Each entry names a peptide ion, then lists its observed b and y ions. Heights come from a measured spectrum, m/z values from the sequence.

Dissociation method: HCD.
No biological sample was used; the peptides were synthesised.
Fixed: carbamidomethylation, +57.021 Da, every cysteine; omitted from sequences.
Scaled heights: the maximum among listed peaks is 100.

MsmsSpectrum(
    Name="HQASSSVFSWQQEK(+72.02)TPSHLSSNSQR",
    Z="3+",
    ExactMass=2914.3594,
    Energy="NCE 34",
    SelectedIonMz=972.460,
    mz=np.array([175.119, 266.125, 337.162, 556.776, 591.284, 598.258, 678.317, 697.326, 791.401, 844.395, 928.460, 931.427, 1015.492, 1036.493, 1112.544, 1213.592, 1246.594, 1413.708, 1502.666, 1542.751, 1670.809]),
    intensity=np.array([23, 42, 7, 20, 10, 7, 37, 18, 26, 22, 15, 14, 17, 7, 100, 38, 8, 17, 11, 15, 12]),
    annotation=["y1", "b2", "b3", "y10(2+)", "y5", "b6", "y6", "b7", "y7", "b8", "y8", "b9", "y9", "y17(2+)", "y10", "y11", "y21(2+)", "y12", "b13", "y13", "y14"]
)

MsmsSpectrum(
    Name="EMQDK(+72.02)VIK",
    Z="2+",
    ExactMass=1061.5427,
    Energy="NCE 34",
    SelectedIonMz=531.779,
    mz=np.array([147.113, 260.197, 261.090, 359.265, 401.737, 467.257, 559.381, 674.408, 802.467, 933.507]),
    intensity=np.array([100, 60, 4, 16, 3, 3, 21, 57, 51, 4]),
    annotation=["y1", "y2", "b2", "y3", "y6(2+)", "y7(2+)", "y4", "y5", "y6", "y7"]
)

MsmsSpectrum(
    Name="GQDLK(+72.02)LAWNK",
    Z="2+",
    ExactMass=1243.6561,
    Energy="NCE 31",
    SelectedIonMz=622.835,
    mz=np.array([147.113, 186.087, 261.156, 301.114, 416.240, 447.235, 518.272, 530.295, 594.325, 631.356, 798.436, 831.472, 944.556, 984.515, 1059.583]),
    intensity=np.array([81, 100, 35, 60, 5, 47, 64, 8, 14, 47, 2, 46, 12, 1, 32]),
    annotation=["y1", "b2", "y2", "b3", "y6(2+)", "y3", "y4", "y8(2+)", "y9(2+)", "y5", "b7", "y6", "y7", "b8", "y8"]
)

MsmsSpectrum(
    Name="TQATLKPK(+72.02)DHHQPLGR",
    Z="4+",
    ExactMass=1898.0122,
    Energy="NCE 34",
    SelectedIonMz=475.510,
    mz=np.array([175.119, 221.642, 230.114, 232.140, 345.224, 354.201, 419.555, 422.730, 442.277, 462.253, 480.244, 499.948, 528.290, 533.630, 557.309, 570.336, 580.302, 628.828, 692.876, 707.395, 749.418, 844.454, 959.481, 1256.649]),
    intensity=np.array([21, 5, 29, 10, 4, 18, 4, 19, 89, 3, 3, 4, 3, 4, 11, 30, 8, 100, 17, 14, 4, 9, 8, 6]),
    annotation=["y1", "y4(2+)", "b2", "y2", "y3", "y6(2+)", "y10(3+)", "y7(2+)", "y4", "y11(3+)", "y8(2+)", "y12(3+)", "b9(2+)", "y13(3+)", "y14(3+)", "y5", "y9(2+)", "y10(2+)", "y11(2+)", "y6", "y12(2+)", "y7", "y8", "y10"]
)

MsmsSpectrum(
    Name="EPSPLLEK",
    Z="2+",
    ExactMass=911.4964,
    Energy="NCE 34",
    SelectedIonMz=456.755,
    mz=np.array([147.113, 227.103, 276.155, 300.192, 389.239, 392.234, 502.324, 599.376, 686.408]),
    intensity=np.array([99, 12, 60, 72, 86, 8, 44, 100, 77]),
    annotation=["y1", "b2", "y2", "y5(2+)", "y3", "y7(2+)", "y4", "y5", "y6"]
)

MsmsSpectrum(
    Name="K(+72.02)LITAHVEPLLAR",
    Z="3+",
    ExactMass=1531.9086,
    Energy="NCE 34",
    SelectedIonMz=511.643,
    mz=np.array([175.119, 246.156, 285.192, 314.207, 359.240, 368.721, 427.292, 467.777, 472.324, 503.296, 553.819, 569.377, 599.376, 610.362, 666.904, 698.420, 736.435, 797.488, 934.547, 1005.584, 1106.632]),
    intensity=np.array([22, 6, 6, 20, 10, 23, 7, 55, 9, 19, 27, 100, 5, 40, 18, 70, 9, 72, 20, 13, 7]),
    annotation=["y1", "y2", "y5(2+)", "b2", "y3", "b6(2+)", "b3", "y8(2+)", "y4", "y9(2+)", "y10(2+)", "y5", "b5", "y11(2+)", "y12(2+)", "y6", "b6", "y7", "y8", "y9", "y10"]
)

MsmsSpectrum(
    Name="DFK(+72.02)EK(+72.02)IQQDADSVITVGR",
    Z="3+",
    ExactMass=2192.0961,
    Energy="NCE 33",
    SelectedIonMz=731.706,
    mz=np.array([175.119, 232.140, 263.103, 331.209, 432.257, 463.219, 545.341, 592.261, 644.409, 731.441, 792.377, 846.468, 905.461, 917.505, 1032.532, 1033.520, 1160.591]),
    intensity=np.array([53, 20, 13, 21, 44, 43, 100, 29, 18, 39, 43, 51, 23, 29, 47, 22, 33]),
    annotation=["y1", "y2", "b2", "y3", "y4", "b3", "y5", "b4", "y6", "y7", "b5", "y8", "b6", "y9", "y10", "b7", "y11"]
)

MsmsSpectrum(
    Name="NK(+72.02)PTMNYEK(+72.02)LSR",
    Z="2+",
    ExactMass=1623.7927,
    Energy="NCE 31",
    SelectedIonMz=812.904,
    mz=np.array([175.119, 262.151, 315.166, 375.235, 412.219, 461.210, 513.267, 556.774, 575.351, 644.307, 655.824, 704.394, 755.882, 758.350, 867.457, 921.413, 981.500, 1112.541, 1213.588, 1310.641]),
    intensity=np.array([21, 10, 57, 4, 2, 1, 4, 1, 4, 1, 13, 8, 1, 1, 6, 1, 10, 11, 14, 100]),
    annotation=["y1", "y2", "b2", "y3", "b3", "b7(2+)", "b4", "y8(2+)", "y4", "b5", "y10(2+)", "y5", "y11(2+)", "b6", "y6", "b7", "y7", "y8", "y9", "y10"]
)

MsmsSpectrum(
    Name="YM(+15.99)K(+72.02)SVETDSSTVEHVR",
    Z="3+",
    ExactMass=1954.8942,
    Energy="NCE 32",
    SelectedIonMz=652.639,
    mz=np.array([175.119, 206.127, 270.648, 274.187, 311.106, 320.182, 349.165, 370.706, 411.246, 413.686, 414.222, 457.738, 511.222, 515.252, 521.724, 540.289, 565.240, 565.775, 598.254, 608.756, 630.297, 639.357, 679.831, 697.323, 723.347, 740.405, 823.405, 826.365, 827.437, 891.399, 896.923, 914.469, 1029.496, 1042.440, 1129.472, 1130.544, 1259.586]),
    intensity=np.array([84, 4, 6, 20, 29, 11, 13, 2, 42, 5, 32, 15, 44, 35, 7, 100, 7, 42, 20, 1, 78, 61, 11, 12, 4, 50, 35, 14, 67, 6, 7, 38, 21, 2, 1, 15, 2]),
    annotation=["y1", "y3(2+)", "y4(2+)", "y2", "b2", "y5(2+)", "b5(2+)", "y6(2+)", "y3", "b6(2+)", "y7(2+)", "y8(2+)", "b3", "y9(2+)", "b8(2+)", "y4", "b9(2+)", "y10(2+)", "b4", "b10(2+)", "y11(2+)", "y5", "y12(2+)", "b5", "y13(2+)", "y6", "y14(2+)", "b6", "y7", "b15(2+)", "y15(2+)", "y8", "y9", "b8", "b9", "y10", "y11"]
)